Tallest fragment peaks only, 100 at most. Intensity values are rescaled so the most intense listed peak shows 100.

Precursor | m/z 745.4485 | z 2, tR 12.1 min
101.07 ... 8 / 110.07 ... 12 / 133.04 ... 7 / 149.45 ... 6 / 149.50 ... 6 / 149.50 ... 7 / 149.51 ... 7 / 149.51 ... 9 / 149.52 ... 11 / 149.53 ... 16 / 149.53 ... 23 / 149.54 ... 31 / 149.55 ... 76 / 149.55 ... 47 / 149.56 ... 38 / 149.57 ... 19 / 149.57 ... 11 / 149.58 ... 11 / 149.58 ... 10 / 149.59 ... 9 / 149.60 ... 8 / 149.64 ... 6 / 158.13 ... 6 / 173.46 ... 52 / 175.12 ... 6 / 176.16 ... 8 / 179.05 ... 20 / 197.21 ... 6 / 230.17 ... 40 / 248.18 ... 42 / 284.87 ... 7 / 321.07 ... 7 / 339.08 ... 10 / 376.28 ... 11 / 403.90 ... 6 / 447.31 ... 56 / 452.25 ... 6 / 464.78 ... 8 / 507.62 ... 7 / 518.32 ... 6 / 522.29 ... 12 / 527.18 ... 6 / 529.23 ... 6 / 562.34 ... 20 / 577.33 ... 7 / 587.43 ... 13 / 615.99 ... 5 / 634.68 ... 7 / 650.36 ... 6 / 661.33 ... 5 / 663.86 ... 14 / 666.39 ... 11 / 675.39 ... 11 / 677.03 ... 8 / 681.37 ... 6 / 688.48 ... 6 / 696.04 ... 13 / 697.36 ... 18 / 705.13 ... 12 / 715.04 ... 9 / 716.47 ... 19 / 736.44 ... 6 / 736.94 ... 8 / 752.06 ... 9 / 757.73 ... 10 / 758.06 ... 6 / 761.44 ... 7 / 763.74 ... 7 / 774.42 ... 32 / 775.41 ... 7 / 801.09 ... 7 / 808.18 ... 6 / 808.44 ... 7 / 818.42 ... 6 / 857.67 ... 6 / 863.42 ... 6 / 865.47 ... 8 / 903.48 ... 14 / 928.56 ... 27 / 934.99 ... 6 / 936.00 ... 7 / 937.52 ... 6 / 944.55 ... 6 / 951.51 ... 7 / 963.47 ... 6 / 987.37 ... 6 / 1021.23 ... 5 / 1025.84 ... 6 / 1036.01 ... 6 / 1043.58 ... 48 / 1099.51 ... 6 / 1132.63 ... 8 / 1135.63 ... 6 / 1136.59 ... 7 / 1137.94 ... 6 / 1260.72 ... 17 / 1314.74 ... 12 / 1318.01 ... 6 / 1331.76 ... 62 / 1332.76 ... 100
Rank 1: [TMT6plex]-K[TMT6plex]EPDDAK[TMT6plex]
Probability correct: 95%
Formula: C57[13C]12H115N12[15N]3O20
Mass error: +4.6 ppm
Explained intensity: 23%
Bonds covered: 5 of 6
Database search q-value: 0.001
From protein: Neurofilament heavy polypeptide (NEFH, P12036)
Species: Homo sapiens
Measured neutral mass: 1488.882 Da
Interpreted peaks:
230.17,intact tag
376.28,y1
447.31,y2
464.78,b4^2
522.29,b5^2
562.34,y3
587.43,b1
688.48,a2
716.47,b2
736.44,prec-H2O^2
736.94,prec-NH3^2
774.42,y5
903.48,y6
928.56,b4
1043.58,b5

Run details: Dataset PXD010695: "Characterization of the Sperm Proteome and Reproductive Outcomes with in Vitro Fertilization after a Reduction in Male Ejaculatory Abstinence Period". The biological material was derived from Homo sapiens. Recorded for this sample: material: sperm from semen; clinical group: normal. The proteins had been digested by trypsin. Acquisition details: instrument Orbitrap Fusion, fragmentation HCD.